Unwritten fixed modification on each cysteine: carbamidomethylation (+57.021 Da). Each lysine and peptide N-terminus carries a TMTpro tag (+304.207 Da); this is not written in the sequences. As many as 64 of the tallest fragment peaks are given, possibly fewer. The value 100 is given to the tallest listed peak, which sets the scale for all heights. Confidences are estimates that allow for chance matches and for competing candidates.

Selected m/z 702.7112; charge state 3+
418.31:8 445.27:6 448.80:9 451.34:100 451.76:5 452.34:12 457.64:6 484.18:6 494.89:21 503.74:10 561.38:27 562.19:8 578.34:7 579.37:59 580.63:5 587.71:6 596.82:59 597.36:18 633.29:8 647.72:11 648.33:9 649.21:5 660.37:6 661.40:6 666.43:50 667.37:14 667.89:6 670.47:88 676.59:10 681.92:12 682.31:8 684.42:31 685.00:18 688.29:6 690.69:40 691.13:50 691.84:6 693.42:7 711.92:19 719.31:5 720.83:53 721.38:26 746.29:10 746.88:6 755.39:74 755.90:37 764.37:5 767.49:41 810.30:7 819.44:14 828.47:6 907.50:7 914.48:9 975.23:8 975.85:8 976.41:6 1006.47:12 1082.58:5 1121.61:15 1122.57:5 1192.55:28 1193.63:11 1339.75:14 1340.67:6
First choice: LN[Deamidated]GESTVDAFTSQK - fairly confident, 95%
Modified residues: deamidation on N2
Molecular formula: C79[13C]14H150N18[15N]4O32
Theoretical neutral mass: 2105.1138 Da
Error: -0.9 ppm
Explained intensity: 65%
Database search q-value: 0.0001
Observed mass: 2105.112 Da
Stretches of unproven order: N2-E4, S5-T6
Interpreted peaks: 451.34 (y1) | 579.37 (y2) | 666.43 (y3) | 767.49 (y4) | 914.48 (y5) | 418.31 (b1) | 719.31 (b4) | 907.50 (b6) | 1006.47 (b7) | 503.74 (b7++) | 1121.61 (b8) | 1192.55 (b9) | 596.82 (b9++) | 1339.75 (b10) | 670.47 (b10++) | 720.83 (b11++) | 764.37 (b12++) | 828.47 (b13++) | 648.33 (y3-H2O) | 1082.58 (y7-H2O) | 494.89 (b7-H2O++) | 661.40 (b10-H2O++) | 711.92 (b11-H2O++) | 755.39 (b12-H2O++) | 819.44 (b13-H2O++) | 561.38 (b8++ or y2-H2O) | 667.37 (y3 isotope) | 1122.57 (b8 isotope) | 1193.63 (b9 isotope) | 1340.67 (b10 isotope)

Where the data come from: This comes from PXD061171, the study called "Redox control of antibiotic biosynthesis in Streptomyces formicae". Origin (species): Streptomyces formicae. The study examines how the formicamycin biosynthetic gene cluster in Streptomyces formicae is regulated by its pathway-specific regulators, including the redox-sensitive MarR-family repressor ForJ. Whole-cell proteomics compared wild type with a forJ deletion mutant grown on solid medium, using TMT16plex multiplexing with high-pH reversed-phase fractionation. Sample conditions: material: whole-cell biomass; medium: SFM agar; time: 5 days growth. The digesting enzyme was trypsin. Instrument: Orbitrap Eclipse; fragmentation: CID. The fragment scans are low resolution (about ±0.5 m/z).